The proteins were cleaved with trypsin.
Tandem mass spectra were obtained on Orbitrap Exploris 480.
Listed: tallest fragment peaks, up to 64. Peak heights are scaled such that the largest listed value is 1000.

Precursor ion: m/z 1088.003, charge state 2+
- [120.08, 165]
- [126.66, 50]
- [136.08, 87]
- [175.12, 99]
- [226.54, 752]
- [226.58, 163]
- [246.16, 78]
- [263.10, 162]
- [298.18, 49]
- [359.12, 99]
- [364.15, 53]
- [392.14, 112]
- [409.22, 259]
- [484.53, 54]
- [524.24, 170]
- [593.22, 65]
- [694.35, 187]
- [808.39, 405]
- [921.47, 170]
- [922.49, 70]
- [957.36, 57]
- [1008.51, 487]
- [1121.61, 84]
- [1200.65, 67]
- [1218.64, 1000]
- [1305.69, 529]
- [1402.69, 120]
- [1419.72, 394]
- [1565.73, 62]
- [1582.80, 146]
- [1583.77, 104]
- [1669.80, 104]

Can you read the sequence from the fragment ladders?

The neutral mass of the precursor (m/z 1088.003, 2+) is 2173.991 Da.

y-ion ladder, read starting at the C-terminus, from H2O plus a proton (19.018):
y1 175.12: +156.10 = R
y2 246.16: +71.04 = A
y3 409.22: +163.06 = Y
y4 524.24: +115.02 = D
y6 694.35: +170.11 = a gap that fits A + V, or G + L/I (order open)
y7 808.39: +114.04 = N
y8 921.47: +113.08 = L/I
y9 1008.51: +87.04 = S
y10 1121.61: +113.10 = L/I
y12 1305.69: +184.08 = a gap that fits P + S (order open)
y13 1419.72: +114.03 = N
y14 1582.80: +163.08 = Y
Difference between MH+ and the last y ion: 592.20 = an unresolved gap

b ions in order from the N-terminus, measured from a proton (1.007):
b2 263.10: +262.09 = a gap that fits D + F, or M + M (order open)
b3 392.14: +129.04 = E
b5 593.22: +201.08 = a gap that fits N + S (order open)
b 957.36: +364.14 = an unresolved gap

Between the cleavages of b 957.36 and y 1305.69, by the precursor mass: 87.04 = S
Between the cleavages of b 957.36 and y 1121.61, by the precursor mass: 97.04 = P

These steps get as far as <gap 262.09>E<gap 201.08>YNSPLSLN<gap 170.11>DYAR, leaving the gaps open. Read L as L or I.

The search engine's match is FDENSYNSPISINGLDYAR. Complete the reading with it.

- FD: calculated 262.095, observed 262.09
- NS: calculated 201.075, observed 201.08
- GL: calculated 170.106, observed 170.11
Total: 2173.992 Da calculated, 2173.991 Da from the precursor.

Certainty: 0.99
Annotated peaks:
| m/z | ion |
|---|---|
| 120.08 | immonium F |
| 136.08 | immonium Y |
| 175.12 | y1 |
| 246.16 | y2 |
| 263.10 | b2 |
| 359.12 | internal DEN |
| 364.15 | a3 |
| 392.14 | b3 |
| 409.22 | y3 |
| 524.24 | y4 |
| 593.22 | b5 |
| 694.35 | y6 |
| 808.39 | y7 |
| 921.47 | y8 |
| 957.36 | b8 |
| 1008.51 | y9 |
| 1121.61 | y10 |
| 1200.65 | y11-H2O |
| 1218.64 | y11 |
| 1305.69 | y12 |
| 1402.69 | y13-NH3 |
| 1419.72 | y13 |
| 1565.73 | y14-NH3 |
| 1582.80 | y14 |
| 1669.80 | y15 |